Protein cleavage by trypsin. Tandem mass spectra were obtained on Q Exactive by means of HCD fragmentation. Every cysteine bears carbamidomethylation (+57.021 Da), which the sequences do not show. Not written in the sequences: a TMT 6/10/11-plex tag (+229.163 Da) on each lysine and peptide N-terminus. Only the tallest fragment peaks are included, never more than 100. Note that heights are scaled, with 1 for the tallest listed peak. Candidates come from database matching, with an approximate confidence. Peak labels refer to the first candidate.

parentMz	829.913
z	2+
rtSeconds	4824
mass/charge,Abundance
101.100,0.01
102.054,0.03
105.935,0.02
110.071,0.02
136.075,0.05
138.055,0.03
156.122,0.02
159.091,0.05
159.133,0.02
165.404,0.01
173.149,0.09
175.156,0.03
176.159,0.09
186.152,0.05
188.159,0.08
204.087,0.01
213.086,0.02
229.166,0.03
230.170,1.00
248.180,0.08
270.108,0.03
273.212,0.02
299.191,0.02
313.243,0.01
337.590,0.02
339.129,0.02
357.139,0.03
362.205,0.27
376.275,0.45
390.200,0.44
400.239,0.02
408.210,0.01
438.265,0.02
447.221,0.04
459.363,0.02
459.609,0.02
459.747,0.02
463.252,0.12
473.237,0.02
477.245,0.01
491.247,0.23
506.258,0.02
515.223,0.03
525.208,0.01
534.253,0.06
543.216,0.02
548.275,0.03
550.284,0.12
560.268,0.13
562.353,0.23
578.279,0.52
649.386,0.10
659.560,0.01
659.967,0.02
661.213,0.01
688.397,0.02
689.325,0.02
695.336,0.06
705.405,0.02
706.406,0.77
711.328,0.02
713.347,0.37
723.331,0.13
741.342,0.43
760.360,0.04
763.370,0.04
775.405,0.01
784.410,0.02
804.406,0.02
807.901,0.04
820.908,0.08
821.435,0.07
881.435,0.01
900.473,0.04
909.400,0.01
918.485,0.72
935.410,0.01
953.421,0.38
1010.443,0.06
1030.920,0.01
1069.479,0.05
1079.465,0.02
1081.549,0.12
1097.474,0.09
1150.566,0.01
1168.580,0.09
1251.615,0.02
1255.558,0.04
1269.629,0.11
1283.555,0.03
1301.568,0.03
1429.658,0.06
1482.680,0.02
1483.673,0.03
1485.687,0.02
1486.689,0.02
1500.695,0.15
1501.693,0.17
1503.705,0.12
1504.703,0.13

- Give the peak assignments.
  y1	376.275
y2	562.353
y3	649.386
y4	706.406
y5	821.435
y6	918.485
y6(2+)	459.747
y7	1081.549
y8	1168.580
y9	1269.629
b1	390.200
b2	491.247
b3	578.279
b4	741.342
b6	953.421
b7	1010.443
b8	1097.474
b9	1283.555
y4-H2O	688.397
y5-NH3	804.406
y6-H2O	900.473
y8-H2O	1150.566
y9-H2O	1251.615
b2-H2O	473.237
b3-H2O	560.268
b4-H2O	723.331
b6-H2O	935.410
b8-H2O	1079.465
a1	362.205
a2	463.252
a3	550.284
a4	713.347
a8	1069.479
a9	1255.558
precursor-H2O(2+)	820.908
PD internal	213.086
PDG internal	270.108
PDGS internal	357.139
PDGSW internal	543.216
Imm-Y	136.075
Imm-W	159.091
whole tag	230.170

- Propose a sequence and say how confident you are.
  CTSYPDGSWK
Match confidence: 0.99

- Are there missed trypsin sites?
  No site was missed.

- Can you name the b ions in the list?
  b1, b2, b3, b4, b6, b7, b8 and b9.

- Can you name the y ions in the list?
  y1, y2, y3, y4, y5, y6, y7, y8 and y9.